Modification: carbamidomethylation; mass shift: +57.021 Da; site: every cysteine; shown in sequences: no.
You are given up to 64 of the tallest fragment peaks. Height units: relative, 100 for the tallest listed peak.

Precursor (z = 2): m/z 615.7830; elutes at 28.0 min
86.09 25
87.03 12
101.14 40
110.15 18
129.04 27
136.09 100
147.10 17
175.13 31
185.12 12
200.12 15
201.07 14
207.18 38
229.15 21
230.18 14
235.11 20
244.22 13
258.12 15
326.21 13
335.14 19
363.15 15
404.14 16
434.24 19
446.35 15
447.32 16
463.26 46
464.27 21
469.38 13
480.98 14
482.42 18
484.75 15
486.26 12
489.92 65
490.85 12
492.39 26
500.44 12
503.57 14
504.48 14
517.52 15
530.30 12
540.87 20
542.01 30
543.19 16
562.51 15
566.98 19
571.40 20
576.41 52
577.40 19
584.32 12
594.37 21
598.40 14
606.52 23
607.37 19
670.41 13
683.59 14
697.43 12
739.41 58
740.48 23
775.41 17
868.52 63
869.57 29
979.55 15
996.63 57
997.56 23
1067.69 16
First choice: YAQEYLQCR
P(correct): 0.99
Modified residues: only the fixed ones
Error: +1.3 ppm
Bond coverage: 8 of 8
Source protein: COX19 cytochrome c oxidase assembly family protein (TGME49_254260, S8FDH3)
Location: 75-83
Taxon: Toxoplasma gondii
Annotated peaks: 489.92 y7-H2O²⁺; 868.52 y6; 739.41 y5; 996.63 y7; 576.41 y4; 463.26 y3; 207.18 a2; 175.13 y1; 869.57 y6 M+1; 492.39 b4; 86.09 immonium L/I; 740.48 y5 M+1; 997.56 y7 M+1; 235.11 b2; 335.14 y2; 577.40 y4 M+1; 1067.69 y8; 979.55 y7-NH3; 363.15 b3; 446.35 y3-NH3

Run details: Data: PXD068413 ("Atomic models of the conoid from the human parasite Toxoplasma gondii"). This sample is of Toxoplasma gondii origin. Enzymatic digestion was performed using trypsin. Note that the instrument was Orbitrap Eclipse. The fragment scans are low resolution (about ±0.5 m/z).